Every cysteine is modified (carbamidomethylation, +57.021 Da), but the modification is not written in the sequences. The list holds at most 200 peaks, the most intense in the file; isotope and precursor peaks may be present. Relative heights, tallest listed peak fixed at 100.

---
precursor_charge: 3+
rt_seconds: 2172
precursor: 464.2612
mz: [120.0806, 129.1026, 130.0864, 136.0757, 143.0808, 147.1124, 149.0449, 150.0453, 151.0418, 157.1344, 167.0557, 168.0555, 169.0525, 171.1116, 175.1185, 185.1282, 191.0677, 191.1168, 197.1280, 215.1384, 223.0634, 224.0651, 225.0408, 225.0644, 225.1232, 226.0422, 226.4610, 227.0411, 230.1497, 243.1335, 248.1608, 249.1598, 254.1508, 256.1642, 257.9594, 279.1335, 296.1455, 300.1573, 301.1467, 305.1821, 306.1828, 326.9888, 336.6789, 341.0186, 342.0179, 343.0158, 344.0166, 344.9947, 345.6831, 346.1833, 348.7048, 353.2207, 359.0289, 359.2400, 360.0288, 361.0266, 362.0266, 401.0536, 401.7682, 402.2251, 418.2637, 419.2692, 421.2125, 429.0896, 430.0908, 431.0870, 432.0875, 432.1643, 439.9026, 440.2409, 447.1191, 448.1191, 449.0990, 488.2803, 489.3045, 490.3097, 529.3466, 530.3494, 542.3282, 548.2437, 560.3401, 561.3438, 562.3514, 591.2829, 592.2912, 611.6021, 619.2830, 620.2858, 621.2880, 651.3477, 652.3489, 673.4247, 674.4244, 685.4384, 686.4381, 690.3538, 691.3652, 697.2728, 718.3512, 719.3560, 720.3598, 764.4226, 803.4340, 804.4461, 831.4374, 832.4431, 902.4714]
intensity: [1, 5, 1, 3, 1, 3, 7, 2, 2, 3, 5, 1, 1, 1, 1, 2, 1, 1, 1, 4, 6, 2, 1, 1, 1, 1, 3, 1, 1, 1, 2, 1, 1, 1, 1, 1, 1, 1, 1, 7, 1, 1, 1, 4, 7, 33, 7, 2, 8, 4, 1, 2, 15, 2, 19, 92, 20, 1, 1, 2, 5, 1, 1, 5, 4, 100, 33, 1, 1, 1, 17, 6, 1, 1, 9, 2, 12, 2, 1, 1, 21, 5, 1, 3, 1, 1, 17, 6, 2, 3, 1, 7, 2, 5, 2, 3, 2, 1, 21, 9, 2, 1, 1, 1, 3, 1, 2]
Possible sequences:
* AFRDEVIAAIGTK | 99%
Formula: C62H103N17O19; Monoisotopic mass: 1389.7616 Da; Share of listed intensity explained: 23%; Bond coverage: 8 of 12; Precursor neutral mass: 1389.762 Da
Fragment assignments: imm F 120.0806, y1-H2O 129.1026, y1-NH3 130.0864, y1 147.1124, a2 191.1168, y2-H2O 230.1497, y2 248.1608, internal IAA 256.1642, y3 305.1821, y3 iso1 306.1828, y4 418.2637, y4 iso1 419.2692, y5 489.3045, y5 iso1 490.3097, y6-H2O 542.3282, internal FRDE 548.2437, y6 560.3401, y6 iso1 561.3438, y6 iso2 562.3514, b5 619.2830, b5 iso1 620.2858, b5 iso2 621.2880, y7 673.4247, y7 iso1 674.4244, a6 690.3538, b6 718.3512, b6 iso1 719.3560, b6 iso2 720.3598, b7 831.4374, b7 iso1 832.4431, b8 902.4714

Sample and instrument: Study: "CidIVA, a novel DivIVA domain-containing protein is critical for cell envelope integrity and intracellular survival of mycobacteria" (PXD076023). The study examines the function of DivIVA-domain proteins of Mycobacterium smegmatis, here the interaction partners of Msm5083 in lipid biogenesis. Anti-FLAG immunoprecipitates from a strain expressing 3XFLAG-tagged Msm5083 and from a control strain carrying the empty 3XFLAG vector, both grown 12 h, were compared in four biological replicates each. Sample conditions: organism: Mycobacterium smegmatis; material: cell lysate immunoprecipitate; treatment: anti-FLAG pull-down; time: 12 h growth. The proteins were cleaved with trypsin. The measurements used orbitrap as the mass spectrometer and HCD for fragmentation.